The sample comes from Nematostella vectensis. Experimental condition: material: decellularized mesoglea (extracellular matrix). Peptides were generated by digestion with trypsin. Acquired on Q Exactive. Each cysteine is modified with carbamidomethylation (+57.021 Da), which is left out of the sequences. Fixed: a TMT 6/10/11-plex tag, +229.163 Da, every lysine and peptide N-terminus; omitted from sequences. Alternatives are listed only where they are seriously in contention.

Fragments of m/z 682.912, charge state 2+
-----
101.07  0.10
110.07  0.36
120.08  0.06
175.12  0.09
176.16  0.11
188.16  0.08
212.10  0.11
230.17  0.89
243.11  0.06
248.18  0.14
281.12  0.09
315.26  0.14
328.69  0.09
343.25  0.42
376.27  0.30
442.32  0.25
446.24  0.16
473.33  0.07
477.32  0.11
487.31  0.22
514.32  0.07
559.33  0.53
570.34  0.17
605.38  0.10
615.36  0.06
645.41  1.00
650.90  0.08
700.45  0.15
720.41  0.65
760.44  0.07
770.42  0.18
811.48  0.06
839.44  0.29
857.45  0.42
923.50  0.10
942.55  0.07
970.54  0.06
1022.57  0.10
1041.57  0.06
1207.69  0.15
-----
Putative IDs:
- LVYDPATK, very strong
Elemental formula: C58[13C]8H107N11[15N]2O17; Monoisotopic mass: 1363.8117 Da; Bond coverage: 6 of 7; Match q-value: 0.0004; Species: Nematostella vectensis; Precursor neutral mass: 1363.809 Da
What each peak is:
| m/z | ion |
|---|---|
| 230.17 | intact tag |
| 315.26 | a1 |
| 343.25 | b1 |
| 376.27 | y1 |
| 442.32 | b2 |
| 477.32 | y2 |
| 605.38 | b3 |
| 645.41 | y4 |
| 720.41 | b4 |
| 760.44 | y5 |
| 923.50 | y6 |
| 1022.57 | y7 |